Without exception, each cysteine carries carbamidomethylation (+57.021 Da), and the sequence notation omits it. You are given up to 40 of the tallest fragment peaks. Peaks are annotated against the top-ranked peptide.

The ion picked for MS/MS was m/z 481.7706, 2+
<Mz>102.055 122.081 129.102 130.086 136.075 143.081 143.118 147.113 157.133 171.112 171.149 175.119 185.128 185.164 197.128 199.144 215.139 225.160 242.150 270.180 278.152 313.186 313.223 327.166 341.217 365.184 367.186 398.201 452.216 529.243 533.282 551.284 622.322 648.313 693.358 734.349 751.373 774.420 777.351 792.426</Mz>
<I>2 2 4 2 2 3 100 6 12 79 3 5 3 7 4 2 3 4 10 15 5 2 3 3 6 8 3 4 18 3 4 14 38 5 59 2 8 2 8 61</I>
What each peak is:
147.113,y1
278.152,y2
365.184,y3
452.216,y4
551.284,y5
622.322,y6
693.358,y7
792.426,y8
171.112,b2
270.180,b3
341.217,b4
129.102,y1-H2O
130.086,y1-NH3
774.420,y8-H2O
143.118,a2
313.223,a4
143.081,int(AA)
171.149,int(VV-CO)
199.144,int(VV)
242.150,int(VAA)
Peptide matches:
1. AVVAAVSSMK (very strong)
Molecular formula: C41H75N11O13S
Theoretical neutral mass: 961.5267 Da
Mass error: -0.0 ppm
Matched intensity: 84%
Backbone bonds with an ion: 8 of 9
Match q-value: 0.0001
Precursor neutral mass: 961.527 Da
Order not fixed by the main ion series: A1-V2

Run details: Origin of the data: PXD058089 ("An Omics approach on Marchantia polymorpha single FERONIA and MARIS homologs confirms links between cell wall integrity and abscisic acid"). The sample material stems from Marchantia polymorpha. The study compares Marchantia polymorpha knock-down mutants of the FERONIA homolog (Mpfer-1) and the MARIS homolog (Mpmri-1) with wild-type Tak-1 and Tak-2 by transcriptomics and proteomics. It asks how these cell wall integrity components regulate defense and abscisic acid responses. The sample: run type: fraction series; material: thallus with rhizoids; pooled conditions: Tak-1, Tak-2, Mpfer-1, Mpmri-1; extract: strong cation exchange fractionation; fraction: SCX fraction 5. The peptides come from proteins digested with trypsin. These are HCD spectra acquired on Q Exactive Plus.